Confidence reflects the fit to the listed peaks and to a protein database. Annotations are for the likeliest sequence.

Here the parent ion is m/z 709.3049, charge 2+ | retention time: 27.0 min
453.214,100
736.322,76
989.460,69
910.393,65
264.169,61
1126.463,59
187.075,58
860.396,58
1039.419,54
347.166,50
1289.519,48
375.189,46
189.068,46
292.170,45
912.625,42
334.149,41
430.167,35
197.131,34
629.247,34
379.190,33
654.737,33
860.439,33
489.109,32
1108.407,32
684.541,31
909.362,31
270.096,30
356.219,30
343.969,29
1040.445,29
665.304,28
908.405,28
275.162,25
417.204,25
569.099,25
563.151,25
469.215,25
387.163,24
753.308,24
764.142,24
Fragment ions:
y3 +YDR	453.21
y5 +PD	665.30
y6 +A	736.32
y9 +MGD	1039.42
y10 +S	1126.46
y11 +Y	1289.52
b2 +KY	292.17
b3 +S	379.19
a2	264.17
ID: KYSMGDAPDYDR (90%)
Mods: none
Precursor mass error: -1.9 ppm
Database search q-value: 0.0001

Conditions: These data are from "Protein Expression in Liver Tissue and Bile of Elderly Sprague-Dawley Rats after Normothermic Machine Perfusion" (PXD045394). Sample organism: Rattus norvegicus. Recorded for this sample: strain: Sprague-Dawley; material: liver tissue. Cleavage enzyme: trypsin. Source instrument: impact II.